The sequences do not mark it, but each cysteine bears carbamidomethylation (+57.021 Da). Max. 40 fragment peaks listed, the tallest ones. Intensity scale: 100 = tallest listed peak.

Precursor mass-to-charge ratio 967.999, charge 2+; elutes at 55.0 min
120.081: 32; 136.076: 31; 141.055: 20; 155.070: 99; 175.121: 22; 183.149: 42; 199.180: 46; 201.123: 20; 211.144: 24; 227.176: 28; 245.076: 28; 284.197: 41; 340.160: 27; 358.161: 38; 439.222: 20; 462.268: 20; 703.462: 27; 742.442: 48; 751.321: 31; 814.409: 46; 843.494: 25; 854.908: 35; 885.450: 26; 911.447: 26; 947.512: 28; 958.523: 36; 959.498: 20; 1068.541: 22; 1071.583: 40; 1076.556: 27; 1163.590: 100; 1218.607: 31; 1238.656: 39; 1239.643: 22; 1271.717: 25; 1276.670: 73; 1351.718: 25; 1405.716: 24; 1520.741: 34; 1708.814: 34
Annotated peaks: 120.08 = imm. F; 245.08 = b2+; 358.16 = b3+; 439.22 = b4-H2O+; 814.41 = y7+; 885.45 = y8+; 1218.61 = b10+
First choice: EDLVFIFWAPECAPLK (0.90)
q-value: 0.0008 | From protein: Cofilin-1 (CFL1, Q5E9F7) | Position in protein: 97-112 | Species: Bos taurus | Precursor neutral mass: 1933.983 Da

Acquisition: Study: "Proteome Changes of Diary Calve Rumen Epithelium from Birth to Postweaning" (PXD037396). Sample from Bos taurus. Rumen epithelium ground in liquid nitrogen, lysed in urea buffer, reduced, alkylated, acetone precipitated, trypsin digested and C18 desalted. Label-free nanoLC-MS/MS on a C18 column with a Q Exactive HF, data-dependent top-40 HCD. Recorded for this sample: strain: Holstein; material: rumen epithelium. Cleavage enzyme: trypsin. The mass spectrometer used was Q Exactive HF, with HCD as the fragmentation method.